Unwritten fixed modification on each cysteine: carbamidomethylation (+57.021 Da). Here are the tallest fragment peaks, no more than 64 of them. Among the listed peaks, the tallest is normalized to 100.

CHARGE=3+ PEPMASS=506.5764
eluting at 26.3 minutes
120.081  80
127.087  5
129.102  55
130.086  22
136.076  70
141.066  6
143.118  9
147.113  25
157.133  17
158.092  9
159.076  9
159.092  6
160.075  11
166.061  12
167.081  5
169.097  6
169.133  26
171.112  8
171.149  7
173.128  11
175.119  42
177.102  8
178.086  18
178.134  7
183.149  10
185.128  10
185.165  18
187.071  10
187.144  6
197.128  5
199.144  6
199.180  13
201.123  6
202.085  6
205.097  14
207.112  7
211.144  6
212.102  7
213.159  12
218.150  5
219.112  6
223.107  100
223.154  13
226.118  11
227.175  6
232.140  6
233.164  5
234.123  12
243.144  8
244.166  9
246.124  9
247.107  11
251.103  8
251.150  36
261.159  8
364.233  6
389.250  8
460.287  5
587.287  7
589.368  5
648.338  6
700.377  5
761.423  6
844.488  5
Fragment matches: F immonium at 120.081 | y1-H2O at 129.102 | y1-NH3 at 130.086 | Y immonium at 136.076 | y1 at 147.113 | a2 at 223.107 | b2 at 251.103 | y3 at 389.250 | y5 at 589.368
Candidate: SYFGETDETVNKK
Match confidence: 90%
Alternative assignments: -
Calculated monoisotopic mass: 1516.7046 Da | Matched intensity: 41% | Bond coverage: 4 of 12 | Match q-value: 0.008

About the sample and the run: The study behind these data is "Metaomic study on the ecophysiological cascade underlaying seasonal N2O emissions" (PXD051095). Experimental condition: organism: wastewater treatment plant microbial community; extract: total protein, tryptic peptides. Proteins were cut into peptides with trypsin. The fragmentation method was HCD, and the measurements were made on Q Exactive Plus.